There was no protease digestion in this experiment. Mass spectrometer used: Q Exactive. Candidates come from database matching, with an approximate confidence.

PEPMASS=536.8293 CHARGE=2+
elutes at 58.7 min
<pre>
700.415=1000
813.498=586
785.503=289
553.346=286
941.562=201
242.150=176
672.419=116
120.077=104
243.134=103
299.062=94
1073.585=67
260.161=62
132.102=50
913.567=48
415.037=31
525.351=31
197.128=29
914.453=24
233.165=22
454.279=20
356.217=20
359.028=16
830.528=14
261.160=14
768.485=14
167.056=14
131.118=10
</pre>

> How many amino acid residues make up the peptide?
Residue count: 9.

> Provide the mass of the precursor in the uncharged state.
Neutral mass: 1071.644 Da; formula: (m/z − 1.00728) × 2.

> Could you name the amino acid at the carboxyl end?
Leucine or isoleucine, symbol L/I.

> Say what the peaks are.
ion	m/z
y(1) +L	132.102
y(2) +Q	260.161
b(4)	454.279
b(5) +V	553.346
b(6) +F	700.415
b(7) +L	813.498
b(8) +Q	941.562
y(2)-H2O	242.150
y(2)-NH3	243.134
y(3)-NH3	356.217
a(5)	525.351
a(6)	672.419
a(7)	785.503
a(8)	913.567
internal PV	197.128
internal FL-CO	233.165
internal FL	261.160

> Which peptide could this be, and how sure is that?
1. RPVTVFLQL - 99%

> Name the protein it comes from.
Nuclear factor NF-kappa-B p100 subunit (NFKB2, Q00653), residues 301 to 309.